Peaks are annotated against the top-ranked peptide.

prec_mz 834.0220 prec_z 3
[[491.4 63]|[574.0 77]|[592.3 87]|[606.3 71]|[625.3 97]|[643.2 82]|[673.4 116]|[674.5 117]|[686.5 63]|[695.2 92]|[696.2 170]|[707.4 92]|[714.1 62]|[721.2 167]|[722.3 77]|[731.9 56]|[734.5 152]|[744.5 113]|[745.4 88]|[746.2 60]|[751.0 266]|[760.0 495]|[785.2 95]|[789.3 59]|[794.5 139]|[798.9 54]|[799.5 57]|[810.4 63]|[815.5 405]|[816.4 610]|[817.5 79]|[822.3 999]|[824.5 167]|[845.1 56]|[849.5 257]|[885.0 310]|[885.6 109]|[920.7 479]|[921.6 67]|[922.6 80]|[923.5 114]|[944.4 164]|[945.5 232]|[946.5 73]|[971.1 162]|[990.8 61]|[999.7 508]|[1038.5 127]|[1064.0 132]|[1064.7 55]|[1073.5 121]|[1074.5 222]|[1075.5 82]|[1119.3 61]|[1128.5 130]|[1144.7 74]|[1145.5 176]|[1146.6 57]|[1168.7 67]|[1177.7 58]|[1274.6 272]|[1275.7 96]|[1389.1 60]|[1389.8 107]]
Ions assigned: 491.4 y(5), 606.3 y(6) +D, 707.4 y(7) +T, 794.5 y(8) +S, 923.5 y(9) +E, 1038.5 y(10) +D, 734.5 y(14)++, 798.9 y(15)++ +E, 849.5 y(16)++ +T, 885.0 y(17)++ +A, 920.7 y(18)++ +A, 971.1 y(19)++ +T, 999.7 y(20)++ +G, 1064.0 y(21)++ +E, 696.2 b(13)++, 731.9 b(14)++ +A, 789.3 b(15)++ +D, 643.2 b(6)-H2O
Peptide call: EDEEGTAATETEKADESTDGGMVK
Certainty: 99%
Mods: none
Elemental formula: C98H158N26O48S
Calculated mass: 2499.0443 Da
Precursor mass error: -0.0 ppm
Explained intensity: 30%
Bond coverage: 15 of 23
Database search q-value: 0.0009
Protein: Protein CAJ1 (CAJ1, P39101)
Protein positions: 120-143
Neutral mass: 2499.044 Da

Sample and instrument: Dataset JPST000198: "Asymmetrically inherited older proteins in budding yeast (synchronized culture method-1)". Source species: Saccharomyces cerevisiae. The sample: material: daughter cells; treatment: alpha-factor synchronization; time: one cell cycle after G1 release; fraction: fraction 1. Proteins were subjected to digestion with trypsin. Measured on LTQ Orbitrap. Fragment masses are of low resolution, good to about 0.5 m/z.